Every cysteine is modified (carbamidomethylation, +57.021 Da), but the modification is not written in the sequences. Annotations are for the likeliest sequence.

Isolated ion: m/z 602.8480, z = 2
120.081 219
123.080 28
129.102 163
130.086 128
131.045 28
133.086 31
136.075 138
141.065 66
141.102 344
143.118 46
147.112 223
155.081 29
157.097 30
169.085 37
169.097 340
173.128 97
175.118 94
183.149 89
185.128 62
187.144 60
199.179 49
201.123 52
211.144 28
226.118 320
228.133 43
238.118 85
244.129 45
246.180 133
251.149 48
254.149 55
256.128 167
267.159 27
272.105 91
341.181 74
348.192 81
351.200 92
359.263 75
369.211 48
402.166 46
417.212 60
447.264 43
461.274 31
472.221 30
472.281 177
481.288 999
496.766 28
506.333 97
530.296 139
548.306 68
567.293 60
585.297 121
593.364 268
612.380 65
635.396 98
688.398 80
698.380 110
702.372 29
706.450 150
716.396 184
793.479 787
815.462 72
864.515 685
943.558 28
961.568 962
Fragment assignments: 147.112 (y1) | 246.180 (y2) | 359.263 (y3) | 506.333 (y4) | 593.364 (y5) | 706.450 (y6) | 793.479 (y7) | 864.515 (y8) | 961.568 (y9) | 481.288 (y9++) | 131.045 (b1) | 244.129 (b2) | 341.181 (b3) | 129.102 (y1-H2O) | 130.086 (y1-NH3) | 943.558 (y9-H2O) | 472.281 (y9-H2O++) | 226.118 (b2-H2O) | 141.102 (internal-PA-CO) | 169.097 (internal-PA) | 173.128 (internal-SL-CO) | 183.149 (internal-LP-CO) | 201.123 (internal-SL) | 211.144 (internal-LP) | 238.118 (internal-PAS-H2O) | 256.128 (internal-PAS) | 348.192 (internal-LSF) | 369.211 (internal-LPAS) | 461.274 (internal-LSFL) | 120.081 (imm. F)
Matches:
- [Carbamyl]-SLPASLSFLVK (firm, 99%)
Modified residues: carbamylation on the N-terminus
Formula: C56H93N13O16
Calculated monoisotopic mass: 1203.6863 Da
Matched intensity: 75%
Bond coverage: 10 of 10
Source protein: Protein scribble homolog (SCRIB, Q14160)
Location: 165-175
Measured neutral mass: 1203.681 Da

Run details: The sample analysed here came from Homo sapiens. Conditions of this sample: run type: fraction series; strain: HEK293; material: cells; dose: 1 mg peptide; fraction: 04. Cleaved with trypsin. The technique used to fragment the peptides was HCD.